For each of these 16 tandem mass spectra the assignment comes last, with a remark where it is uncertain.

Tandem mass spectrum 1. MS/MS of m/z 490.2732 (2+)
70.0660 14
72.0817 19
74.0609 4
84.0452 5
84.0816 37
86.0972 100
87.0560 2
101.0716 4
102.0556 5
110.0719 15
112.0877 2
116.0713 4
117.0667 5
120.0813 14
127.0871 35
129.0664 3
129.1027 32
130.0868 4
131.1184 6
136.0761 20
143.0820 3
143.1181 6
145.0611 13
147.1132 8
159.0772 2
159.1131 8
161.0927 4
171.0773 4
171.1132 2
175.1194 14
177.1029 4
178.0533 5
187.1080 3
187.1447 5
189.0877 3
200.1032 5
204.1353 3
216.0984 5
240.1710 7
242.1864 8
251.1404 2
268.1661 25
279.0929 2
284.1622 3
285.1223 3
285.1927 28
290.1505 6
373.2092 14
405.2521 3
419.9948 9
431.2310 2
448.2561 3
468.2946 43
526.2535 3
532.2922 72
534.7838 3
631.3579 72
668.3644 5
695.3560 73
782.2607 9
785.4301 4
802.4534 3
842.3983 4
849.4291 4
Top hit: LK(carb)YPLM(ox)R
Certainty: high, 85%
Next best: nothing close
Backbone bonds with an ion: 3 of 6
Assigned peaks: 175.1194 = y1, 532.2922 = y4, 695.3560 = y5, 285.1927 = b2, 448.2561 = b3, 468.2946 = y4-64, 631.3579 = y5-64, 802.4534 = y6-64, 849.4291 = y6-17, 268.1661 = b2-17, 431.2310 = b3-17, 70.0660 = immonium P, 86.0972 = immonium L/I, 112.0877 = immonium R-17, 136.0761 = immonium Y

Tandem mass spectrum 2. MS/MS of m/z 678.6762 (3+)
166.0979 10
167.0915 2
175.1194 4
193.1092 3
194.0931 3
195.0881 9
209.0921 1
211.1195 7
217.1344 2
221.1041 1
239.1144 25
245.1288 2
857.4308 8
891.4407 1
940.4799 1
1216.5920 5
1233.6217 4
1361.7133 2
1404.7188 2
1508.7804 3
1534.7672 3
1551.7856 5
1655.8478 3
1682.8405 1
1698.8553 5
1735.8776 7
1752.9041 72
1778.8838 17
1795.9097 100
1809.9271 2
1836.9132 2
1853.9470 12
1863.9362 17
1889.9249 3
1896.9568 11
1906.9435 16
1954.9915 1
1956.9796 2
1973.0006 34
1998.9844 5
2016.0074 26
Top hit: HTPFFK(carb)GYRPQFYFR
Certainty: low, 60%
Next best: nothing close
Assigned peaks: 175.1194 = y1, 857.4308 = y6, 1233.6217 = y9, 1404.7188 = y10, 1551.7856 = y11, 1698.8553 = y12, 1795.9097 = y13, 1896.9568 = y14, 239.1144 = b2, 1216.5920 = y9-17, 1534.7672 = y11-17, 1778.8838 = y13-17, 221.1041 = b2-18, 211.1195 = a2, 217.1344 = int. PF-28, 245.1288 = int. PF

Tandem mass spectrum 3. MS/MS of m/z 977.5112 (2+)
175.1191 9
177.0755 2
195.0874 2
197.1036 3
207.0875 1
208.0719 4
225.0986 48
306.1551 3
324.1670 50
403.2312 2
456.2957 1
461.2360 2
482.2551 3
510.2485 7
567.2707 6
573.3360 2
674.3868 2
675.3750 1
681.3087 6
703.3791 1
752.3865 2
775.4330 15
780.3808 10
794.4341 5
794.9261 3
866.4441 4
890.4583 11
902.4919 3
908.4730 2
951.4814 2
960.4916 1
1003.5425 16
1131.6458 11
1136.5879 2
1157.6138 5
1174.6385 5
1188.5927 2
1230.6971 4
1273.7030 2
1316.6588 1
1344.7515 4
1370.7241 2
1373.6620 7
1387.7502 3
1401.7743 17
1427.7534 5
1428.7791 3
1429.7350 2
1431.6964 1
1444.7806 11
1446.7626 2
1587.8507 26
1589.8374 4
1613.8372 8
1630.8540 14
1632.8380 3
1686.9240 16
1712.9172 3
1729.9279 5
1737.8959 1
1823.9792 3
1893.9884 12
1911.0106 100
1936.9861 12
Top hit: SHVWGNVK(carb)LDTTGLIDR
Certainty: high, 90%
Next best: nothing close
Backbone bonds with an ion: 13 of 16
Assigned peaks: 175.1191 = y1, 403.2312 = y3, 573.3360 = y5, 674.3868 = y6, 775.4330 = y7, 890.4583 = y8, 1003.5425 = y9, 1174.6385 = y10, 1273.7030 = y11, 1387.7502 = y12, 1444.7806 = y13, 1630.8540 = y14, 1729.9279 = y15, 225.0986 = b2, 324.1670 = b3, 510.2485 = b4, 567.2707 = b5, 681.3087 = b6, 780.3808 = b7, 951.4814 = b8, 1157.6138 = y10-17, 1370.7241 = y12-17, 1427.7534 = y13-17, 1613.8372 = y14-17, 207.0875 = b2-18, 306.1551 = b3-18, 197.1036 = a2, 482.2551 = a4, 752.3865 = a7

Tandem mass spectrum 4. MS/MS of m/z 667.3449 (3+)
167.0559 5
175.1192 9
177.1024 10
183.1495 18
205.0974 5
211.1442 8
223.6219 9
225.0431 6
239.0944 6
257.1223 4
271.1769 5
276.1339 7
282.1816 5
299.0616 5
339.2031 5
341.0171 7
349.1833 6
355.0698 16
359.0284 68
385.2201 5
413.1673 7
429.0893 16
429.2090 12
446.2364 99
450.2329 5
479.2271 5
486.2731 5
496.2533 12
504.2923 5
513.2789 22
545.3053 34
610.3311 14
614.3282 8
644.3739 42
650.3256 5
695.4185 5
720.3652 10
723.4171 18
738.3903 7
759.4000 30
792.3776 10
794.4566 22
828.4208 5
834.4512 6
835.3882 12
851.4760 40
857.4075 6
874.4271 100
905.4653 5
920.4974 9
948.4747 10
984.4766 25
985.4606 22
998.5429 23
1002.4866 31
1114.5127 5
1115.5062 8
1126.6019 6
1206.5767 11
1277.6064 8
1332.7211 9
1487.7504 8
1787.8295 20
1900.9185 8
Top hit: KQQQPLAGFQN(deam)DVVPSSR
Certainty: very high, 99%
Next best: nothing close
Backbone bonds with an ion: 14 of 17
Assigned peaks: 175.1192 = y1, 349.1833 = y3, 446.2364 = y4, 223.6219 = y4^2, 545.3053 = y5, 644.3739 = y6, 759.4000 = y7, 874.4271 = y8, 1002.4866 = y9, 1206.5767 = y11, 1277.6064 = y12, 1487.7504 = y14, 385.2201 = b3, 513.2789 = b4, 610.3311 = b5, 723.4171 = b6, 794.4566 = b7, 851.4760 = b8, 998.5429 = b9, 1126.6019 = b10, 429.2090 = y4-17, 857.4075 = y8-17, 984.4766 = y9-18, 985.4606 = y9-17, 496.2533 = b4-17, 834.4512 = b8-17, 695.4185 = a6, 177.1024 = int. GF-28, 183.1495 = int. PL-28, 205.0974 = int. GF, 211.1442 = int. PL, 257.1223 = int. QQ, 276.1339 = int. FQ, 282.1816 = int. PLA, 339.2031 = int. QPL, 486.2731 = int. PLAGF, 614.3282 = int. PLAGFQ

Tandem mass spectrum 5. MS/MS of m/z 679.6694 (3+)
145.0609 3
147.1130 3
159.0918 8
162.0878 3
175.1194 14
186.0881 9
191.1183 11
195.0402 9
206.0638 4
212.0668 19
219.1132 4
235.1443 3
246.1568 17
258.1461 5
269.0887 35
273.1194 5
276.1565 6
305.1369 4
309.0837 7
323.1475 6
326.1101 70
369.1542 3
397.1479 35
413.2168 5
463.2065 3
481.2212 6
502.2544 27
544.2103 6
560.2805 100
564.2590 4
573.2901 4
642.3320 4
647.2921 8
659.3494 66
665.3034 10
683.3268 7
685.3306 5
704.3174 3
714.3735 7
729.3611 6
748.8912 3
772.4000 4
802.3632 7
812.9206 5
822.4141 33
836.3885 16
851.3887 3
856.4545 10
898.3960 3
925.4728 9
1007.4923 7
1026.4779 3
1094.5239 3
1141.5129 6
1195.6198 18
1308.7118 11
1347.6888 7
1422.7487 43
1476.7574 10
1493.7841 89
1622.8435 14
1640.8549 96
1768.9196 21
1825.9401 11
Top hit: N(-nh3)NGGAFANINRPVSGATHEK
Certainty: very low, 35%
Next best: NN(-nh3)GGAFANINRPVSGATHEK - very low, 35%
Assigned peaks (top candidate): 147.1130 = y1, 276.1565 = y2, 413.2168 = y3, 729.3611 = y7, 925.4728 = y9, 1195.6198 = y11, 1308.7118 = y12, 1422.7487 = y13, 1493.7841 = y14, 1640.8549 = y15, 856.4545 = y16^2, 1768.9196 = y17, 1825.9401 = y18, 212.0668 = b2, 269.0887 = b3, 326.1101 = b4, 397.1479 = b5, 544.2103 = b6, 258.1461 = y2-18, 1476.7574 = y14-17, 1622.8435 = y15-18, 195.0402 = b2-17, 309.0837 = b4-17, 1094.5239 = b11-18, 369.1542 = a5, 145.0609 = int. SG, 186.0881 = int. AN, 191.1183 = int. AF-28, 219.1132 = int. AF

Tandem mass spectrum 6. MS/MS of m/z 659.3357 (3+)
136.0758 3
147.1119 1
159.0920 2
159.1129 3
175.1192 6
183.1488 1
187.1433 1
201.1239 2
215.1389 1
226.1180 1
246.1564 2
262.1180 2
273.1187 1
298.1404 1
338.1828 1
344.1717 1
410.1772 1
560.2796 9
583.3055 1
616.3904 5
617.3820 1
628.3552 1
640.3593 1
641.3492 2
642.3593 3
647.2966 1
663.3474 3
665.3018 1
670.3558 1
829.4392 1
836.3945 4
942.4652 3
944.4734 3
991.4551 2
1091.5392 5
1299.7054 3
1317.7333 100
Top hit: AAISLDDKAPETTPT(fo)VYR
Certainty: very low, 35%
Next best: nothing close
Assigned peaks: 175.1192 = y1, 338.1828 = y2, 663.3474 = y5, 1091.5392 = y9, 944.4734 = y17-17^2, 136.0758 = immonium Y

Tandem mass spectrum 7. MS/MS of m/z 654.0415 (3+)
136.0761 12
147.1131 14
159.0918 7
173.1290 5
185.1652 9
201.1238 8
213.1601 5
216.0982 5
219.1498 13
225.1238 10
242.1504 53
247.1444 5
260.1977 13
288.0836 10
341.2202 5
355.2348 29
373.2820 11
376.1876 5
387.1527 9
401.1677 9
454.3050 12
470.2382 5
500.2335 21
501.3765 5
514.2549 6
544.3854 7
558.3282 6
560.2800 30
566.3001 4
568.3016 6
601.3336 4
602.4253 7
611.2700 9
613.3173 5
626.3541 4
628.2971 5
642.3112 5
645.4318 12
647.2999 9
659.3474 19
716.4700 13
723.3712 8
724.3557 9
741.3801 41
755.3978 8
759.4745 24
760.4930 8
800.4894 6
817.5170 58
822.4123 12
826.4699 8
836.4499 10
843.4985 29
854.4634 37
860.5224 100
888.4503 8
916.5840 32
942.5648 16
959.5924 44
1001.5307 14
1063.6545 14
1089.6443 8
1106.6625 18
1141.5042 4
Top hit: IQLVGDDLFVTNTK(carb)ILK
Certainty: high, 90%
Next best: nothing close
Backbone bonds with an ion: 14 of 16
Assigned peaks: 147.1131 = y1, 260.1977 = y2, 373.2820 = y3, 544.3854 = y4, 645.4318 = y5, 759.4745 = y6, 860.5224 = y7, 959.5924 = y8, 1106.6625 = y9, 242.1504 = b2, 355.2348 = b3, 454.3050 = b4, 626.3541 = b6, 741.3801 = b7, 854.4634 = b8, 1001.5307 = b9, 843.4985 = y7-17, 942.5648 = y8-17, 225.1238 = b2-17, 723.3712 = b7-18, 724.3557 = b7-17, 836.4499 = b8-18, 826.4699 = a8, 173.1290 = int. VT-28, 185.1652 = int. LV-28, 201.1238 = int. VT, 213.1601 = int. LV, 216.0982 = int. TN, 219.1498 = int. FV-28, 247.1444 = int. FV, 288.0836 = int. GDD, 341.2202 = int. QLV, 376.1876 = int. DLF, 387.1527 = int. VGDD, 401.1677 = int. GDDL

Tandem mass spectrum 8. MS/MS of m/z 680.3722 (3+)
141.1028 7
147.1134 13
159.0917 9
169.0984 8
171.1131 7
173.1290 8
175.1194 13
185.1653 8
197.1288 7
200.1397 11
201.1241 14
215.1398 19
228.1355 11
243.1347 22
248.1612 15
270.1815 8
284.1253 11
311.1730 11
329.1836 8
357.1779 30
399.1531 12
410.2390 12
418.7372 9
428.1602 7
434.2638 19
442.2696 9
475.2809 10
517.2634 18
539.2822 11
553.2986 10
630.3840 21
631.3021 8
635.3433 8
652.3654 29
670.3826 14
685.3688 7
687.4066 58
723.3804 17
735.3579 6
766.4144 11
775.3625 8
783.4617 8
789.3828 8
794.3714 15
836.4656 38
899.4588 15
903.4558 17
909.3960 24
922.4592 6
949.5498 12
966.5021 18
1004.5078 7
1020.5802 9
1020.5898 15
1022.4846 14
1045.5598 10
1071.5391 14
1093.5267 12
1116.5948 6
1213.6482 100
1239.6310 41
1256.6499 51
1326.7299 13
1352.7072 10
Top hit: unassigned

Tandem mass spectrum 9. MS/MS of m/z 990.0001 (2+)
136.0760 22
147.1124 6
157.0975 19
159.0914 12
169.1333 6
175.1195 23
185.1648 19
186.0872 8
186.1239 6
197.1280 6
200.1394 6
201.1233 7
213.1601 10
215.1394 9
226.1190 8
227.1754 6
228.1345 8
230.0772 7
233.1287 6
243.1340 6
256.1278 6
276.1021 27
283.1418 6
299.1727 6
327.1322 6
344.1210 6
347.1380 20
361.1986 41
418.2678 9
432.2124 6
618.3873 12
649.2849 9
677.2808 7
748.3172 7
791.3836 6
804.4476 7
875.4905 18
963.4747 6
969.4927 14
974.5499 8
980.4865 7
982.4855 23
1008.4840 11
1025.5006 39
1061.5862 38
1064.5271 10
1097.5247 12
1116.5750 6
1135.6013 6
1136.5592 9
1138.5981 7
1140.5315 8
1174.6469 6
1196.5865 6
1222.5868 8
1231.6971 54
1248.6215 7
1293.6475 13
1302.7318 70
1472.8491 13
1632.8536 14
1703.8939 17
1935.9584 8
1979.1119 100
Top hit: (carb)-TMAC(cam)GIAGLSVAADSLSAIK
Certainty: low, 60%
Next best: nothing close
Assigned peaks: 147.1124 = y1, 418.2678 = y4, 618.3873 = y6, 804.4476 = y8, 875.4905 = y9, 974.5499 = y10, 1061.5862 = y11, 1174.6469 = y12, 1231.6971 = y13, 1302.7318 = y14, 1472.8491 = y16, 1632.8536 = y17, 1703.8939 = y18, 276.1021 = b2, 347.1380 = b3, 677.2808 = b6, 748.3172 = b7, 649.2849 = a6, 299.1727 = int. GIAG

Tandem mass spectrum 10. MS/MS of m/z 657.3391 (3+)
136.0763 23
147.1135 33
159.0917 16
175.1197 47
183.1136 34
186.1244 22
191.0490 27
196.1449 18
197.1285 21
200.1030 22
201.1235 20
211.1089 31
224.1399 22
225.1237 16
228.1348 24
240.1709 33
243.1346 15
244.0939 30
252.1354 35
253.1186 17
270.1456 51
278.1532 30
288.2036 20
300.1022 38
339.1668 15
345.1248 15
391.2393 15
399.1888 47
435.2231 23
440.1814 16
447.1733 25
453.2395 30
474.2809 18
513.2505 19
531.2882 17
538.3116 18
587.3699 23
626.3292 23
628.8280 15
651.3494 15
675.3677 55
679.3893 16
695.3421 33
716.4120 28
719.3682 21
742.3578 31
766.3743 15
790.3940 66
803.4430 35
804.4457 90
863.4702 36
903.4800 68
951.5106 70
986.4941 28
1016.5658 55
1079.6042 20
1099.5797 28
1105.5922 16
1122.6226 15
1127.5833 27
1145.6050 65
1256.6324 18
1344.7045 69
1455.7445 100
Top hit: (ac)-LNEVQAQELIDHFIMK
Certainty: moderate, 70%
Next best: nothing close
Assigned peaks: 147.1135 = y1, 278.1532 = y2, 391.2393 = y3, 538.3116 = y4, 675.3677 = y5, 790.3940 = y6, 903.4800 = y7, 1016.5658 = y8, 1145.6050 = y9, 1344.7045 = y11, 270.1456 = b2, 399.1888 = b3, 1256.6324 = y10-17, 628.8280 = y10-17^2, 1455.7445 = y12-17, 252.1354 = b2-18, 253.1186 = b2-17, 513.2505 = int. IDHF

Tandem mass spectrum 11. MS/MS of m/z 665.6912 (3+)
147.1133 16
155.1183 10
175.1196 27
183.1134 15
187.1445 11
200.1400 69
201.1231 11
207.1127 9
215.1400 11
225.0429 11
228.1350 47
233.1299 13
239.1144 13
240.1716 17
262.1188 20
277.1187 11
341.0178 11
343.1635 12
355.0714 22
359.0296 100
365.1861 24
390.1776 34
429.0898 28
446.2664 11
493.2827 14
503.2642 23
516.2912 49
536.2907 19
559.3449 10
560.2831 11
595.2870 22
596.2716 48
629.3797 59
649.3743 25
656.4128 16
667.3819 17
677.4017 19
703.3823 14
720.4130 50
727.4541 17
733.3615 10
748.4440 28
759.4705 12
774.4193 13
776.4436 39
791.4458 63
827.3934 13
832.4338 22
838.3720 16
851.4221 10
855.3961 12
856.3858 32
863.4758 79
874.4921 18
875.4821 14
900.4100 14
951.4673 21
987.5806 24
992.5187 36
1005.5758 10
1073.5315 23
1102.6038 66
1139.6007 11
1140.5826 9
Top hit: FNQIGSLTETLAAIK(carb)M(ox)AK
Certainty: high, 90%
Next best: nothing close
Backbone bonds with an ion: 11 of 17
Assigned peaks: 147.1133 = y1, 365.1861 = y3, 536.2907 = y4, 649.3743 = y5, 720.4130 = y6, 791.4458 = y7, 1005.5758 = y9, 262.1188 = b2, 390.1776 = b3, 503.2642 = b4, 560.2831 = b5, 200.1400 = y2-18, 201.1231 = y2-17, 656.4128 = y6-64, 703.3823 = y6-17, 774.4193 = y7-17, 1073.5315 = b10-18

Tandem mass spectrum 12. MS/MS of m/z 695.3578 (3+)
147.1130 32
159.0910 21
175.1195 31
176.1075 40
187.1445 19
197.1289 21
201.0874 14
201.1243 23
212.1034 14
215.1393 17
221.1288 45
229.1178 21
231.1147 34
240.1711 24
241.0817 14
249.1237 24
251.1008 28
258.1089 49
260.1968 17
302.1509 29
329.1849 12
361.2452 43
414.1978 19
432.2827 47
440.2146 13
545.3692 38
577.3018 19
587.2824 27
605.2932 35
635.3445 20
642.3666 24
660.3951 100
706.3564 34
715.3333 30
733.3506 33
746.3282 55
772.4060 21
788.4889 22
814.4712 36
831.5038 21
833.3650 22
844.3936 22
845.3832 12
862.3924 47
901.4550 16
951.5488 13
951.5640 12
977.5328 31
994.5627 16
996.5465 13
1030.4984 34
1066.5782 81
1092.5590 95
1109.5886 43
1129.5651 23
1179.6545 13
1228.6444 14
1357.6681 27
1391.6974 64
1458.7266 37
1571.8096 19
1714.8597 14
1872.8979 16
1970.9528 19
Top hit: FTAEGVQEIDYK(carb)DIATLK
Certainty: high, 90%
Next best: nothing close
Backbone bonds with an ion: 13 of 17
Assigned peaks: 147.1130 = y1, 260.1968 = y2, 361.2452 = y3, 432.2827 = y4, 545.3692 = y5, 660.3951 = y6, 831.5038 = y7, 994.5627 = y8, 1109.5886 = y9, 249.1237 = b2, 605.2932 = b6, 733.3506 = b7, 862.3924 = b8, 814.4712 = y7-17, 977.5328 = y8-17, 1092.5590 = y9-17, 231.1147 = b2-18, 302.1509 = b3-18, 587.2824 = b6-18, 715.3333 = b7-18, 844.3936 = b8-18, 221.1288 = a2, 577.3018 = a6, 187.1445 = int. TL-28, 197.1289 = int. TL-18, 201.0874 = int. AE, 201.1243 = int. ID-28, 215.1393 = int. TL, 229.1178 = int. ID, 258.1089 = int. QE, 414.1978 = int. EGVQ

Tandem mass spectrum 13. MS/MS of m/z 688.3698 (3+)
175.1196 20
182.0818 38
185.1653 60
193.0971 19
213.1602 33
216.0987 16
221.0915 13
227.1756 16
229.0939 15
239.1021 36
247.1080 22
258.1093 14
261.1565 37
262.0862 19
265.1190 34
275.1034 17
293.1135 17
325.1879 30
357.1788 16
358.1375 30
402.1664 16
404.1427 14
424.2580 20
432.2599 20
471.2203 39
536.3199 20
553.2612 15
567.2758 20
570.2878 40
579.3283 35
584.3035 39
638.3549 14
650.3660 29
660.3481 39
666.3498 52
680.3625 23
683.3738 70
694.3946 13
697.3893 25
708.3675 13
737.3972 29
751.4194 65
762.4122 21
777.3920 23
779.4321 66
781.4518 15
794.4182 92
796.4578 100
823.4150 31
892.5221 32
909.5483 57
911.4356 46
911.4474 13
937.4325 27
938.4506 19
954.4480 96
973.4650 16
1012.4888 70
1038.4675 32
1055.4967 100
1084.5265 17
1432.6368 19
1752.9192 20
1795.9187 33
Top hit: VLNNEIILVTC(cam)GSAFK(carb)NK
Certainty: high, 90%
Next best: nothing close
Backbone bonds with an ion: 13 of 17
Assigned peaks: 261.1565 = y2, 432.2599 = y3, 579.3283 = y4, 650.3660 = y5, 737.3972 = y6, 794.4182 = y7, 954.4480 = y8, 1055.4967 = y9, 213.1602 = b2, 570.2878 = b5, 683.3738 = b6, 796.4578 = b7, 909.5483 = b8, 777.3920 = y7-17, 1038.4675 = y9-17, 553.2612 = b5-17, 666.3498 = b6-17, 779.4321 = b7-17, 892.5221 = b8-17, 185.1653 = a2, 216.0987 = int. GSA, 227.1756 = int. II, 229.0939 = int. NN, 262.0862 = int. TC(cam), 357.1788 = int. NEI, 358.1375 = int. NNE, 471.2203 = int. LNNE

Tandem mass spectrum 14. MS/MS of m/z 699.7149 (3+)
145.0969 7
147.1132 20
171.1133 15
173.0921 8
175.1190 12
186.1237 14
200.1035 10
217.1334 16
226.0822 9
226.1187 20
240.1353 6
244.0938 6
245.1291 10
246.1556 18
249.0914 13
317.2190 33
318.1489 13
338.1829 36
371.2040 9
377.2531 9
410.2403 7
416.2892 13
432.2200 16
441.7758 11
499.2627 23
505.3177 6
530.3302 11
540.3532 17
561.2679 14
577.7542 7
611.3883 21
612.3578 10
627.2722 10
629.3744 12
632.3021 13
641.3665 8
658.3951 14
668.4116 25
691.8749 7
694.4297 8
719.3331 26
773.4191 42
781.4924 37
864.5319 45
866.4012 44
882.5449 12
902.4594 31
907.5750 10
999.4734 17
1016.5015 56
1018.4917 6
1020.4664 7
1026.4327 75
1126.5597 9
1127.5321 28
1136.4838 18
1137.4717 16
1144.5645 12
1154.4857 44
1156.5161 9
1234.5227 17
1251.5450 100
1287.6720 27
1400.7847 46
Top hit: VAAK(cam)LAGLTAQNEDQNVGIK
Certainty: moderate, 70%
Next best: nothing close
Assigned peaks: 147.1132 = y1, 317.2190 = y3, 416.2892 = y4, 530.3302 = y5, 658.3951 = y6, 773.4191 = y7, 902.4594 = y8, 1016.5015 = y9, 1144.5645 = y10, 171.1133 = b2, 540.3532 = b5, 611.3883 = b6, 668.4116 = b7, 781.4924 = b8, 882.5449 = b9, 441.7758 = b9^2, 641.3665 = y6-17, 999.4734 = y9-17, 1126.5597 = y10-18, 1127.5321 = y10-17, 410.2403 = b4-17, 864.5319 = b9-18

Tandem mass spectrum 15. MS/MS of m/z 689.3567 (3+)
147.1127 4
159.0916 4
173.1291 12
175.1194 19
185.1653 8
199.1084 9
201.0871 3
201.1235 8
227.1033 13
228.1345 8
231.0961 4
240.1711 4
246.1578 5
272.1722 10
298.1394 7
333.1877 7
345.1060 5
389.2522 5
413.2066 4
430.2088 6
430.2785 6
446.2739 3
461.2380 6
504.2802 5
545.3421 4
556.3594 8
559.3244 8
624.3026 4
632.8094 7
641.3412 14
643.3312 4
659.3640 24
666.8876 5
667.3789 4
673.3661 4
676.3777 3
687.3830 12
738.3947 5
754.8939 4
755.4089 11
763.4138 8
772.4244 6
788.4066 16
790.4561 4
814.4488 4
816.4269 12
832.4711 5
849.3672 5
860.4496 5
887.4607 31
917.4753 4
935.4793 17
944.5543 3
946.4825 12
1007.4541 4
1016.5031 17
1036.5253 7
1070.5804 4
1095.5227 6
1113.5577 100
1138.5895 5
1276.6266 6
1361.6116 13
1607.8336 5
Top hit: K(carb)ATFVSLYPEAEQEAIAR
Certainty: high, 85%
Next best: nothing close
Backbone bonds with an ion: 11 of 17
Assigned peaks: 175.1194 = y1, 246.1578 = y2, 430.2785 = y4, 559.3244 = y5, 687.3830 = y6, 816.4269 = y7, 887.4607 = y8, 1016.5031 = y9, 1113.5577 = y10, 1276.6266 = y11, 788.4066 = y14^2, 790.4561 = b7, 946.4825 = b17^2, 659.3640 = b6-18, 173.1291 = int. SL-28, 199.1084 = int. PE-28, 201.0871 = int. EA, 201.1235 = int. SL, 227.1033 = int. PE, 298.1394 = int. PEA

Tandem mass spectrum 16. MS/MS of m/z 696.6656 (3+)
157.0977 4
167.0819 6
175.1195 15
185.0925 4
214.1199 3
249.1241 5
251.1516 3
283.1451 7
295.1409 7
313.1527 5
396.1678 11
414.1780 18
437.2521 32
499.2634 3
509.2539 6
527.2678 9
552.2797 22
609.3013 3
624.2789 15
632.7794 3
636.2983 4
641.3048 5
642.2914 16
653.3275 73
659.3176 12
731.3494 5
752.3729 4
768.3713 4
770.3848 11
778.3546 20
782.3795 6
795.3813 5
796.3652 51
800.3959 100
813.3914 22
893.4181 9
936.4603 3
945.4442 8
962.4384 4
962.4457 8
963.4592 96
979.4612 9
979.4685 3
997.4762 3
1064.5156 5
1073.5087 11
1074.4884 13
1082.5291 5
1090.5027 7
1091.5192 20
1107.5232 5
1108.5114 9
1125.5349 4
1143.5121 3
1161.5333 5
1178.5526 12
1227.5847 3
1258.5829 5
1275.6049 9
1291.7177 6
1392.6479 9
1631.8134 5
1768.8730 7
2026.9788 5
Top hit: EFHLDK(carb)PSQYFTDYVR
Certainty: high, 90%
Next best: nothing close
Backbone bonds with an ion: 12 of 15
Assigned peaks: 175.1195 = y1, 437.2521 = y3, 552.2797 = y4, 653.3275 = y5, 800.3959 = y6, 963.4592 = y7, 1091.5192 = y8, 1178.5526 = y9, 1275.6049 = y10, 414.1780 = b3, 527.2678 = b4, 642.2914 = b5, 813.3914 = b6, 997.4762 = b8, 1125.5349 = b9, 636.2983 = y5-17, 782.3795 = y6-18, 945.4442 = y7-18, 1073.5087 = y8-18, 1074.4884 = y8-17, 1161.5333 = y9-17, 1258.5829 = y10-17, 396.1678 = b3-18, 509.2539 = b4-18, 624.2789 = b5-18, 795.3813 = b6-18, 796.3652 = b6-17, 893.4181 = b7-17, 979.4612 = b8-18, 1107.5232 = b9-18, 1108.5114 = b9-17, 249.1241 = a2, 157.0977 = int. PS-28, 167.0819 = int. PS-18, 185.0925 = int. PS, 251.1516 = int. HL, 295.1409 = int. PSQ-18, 313.1527 = int. PSQ

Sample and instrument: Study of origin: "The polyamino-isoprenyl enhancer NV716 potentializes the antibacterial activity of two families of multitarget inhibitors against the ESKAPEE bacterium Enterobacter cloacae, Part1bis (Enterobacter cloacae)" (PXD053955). Species of origin: Enterobacter cloacae. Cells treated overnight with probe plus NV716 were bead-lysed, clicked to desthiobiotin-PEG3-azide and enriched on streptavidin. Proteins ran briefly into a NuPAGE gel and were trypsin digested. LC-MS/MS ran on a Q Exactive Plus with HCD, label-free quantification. The digest was prepared with trypsin. Acquisition was done on Q Exactive Plus. Fragment peaks have been charge-reduced to 1+ wherever their charge could be determined.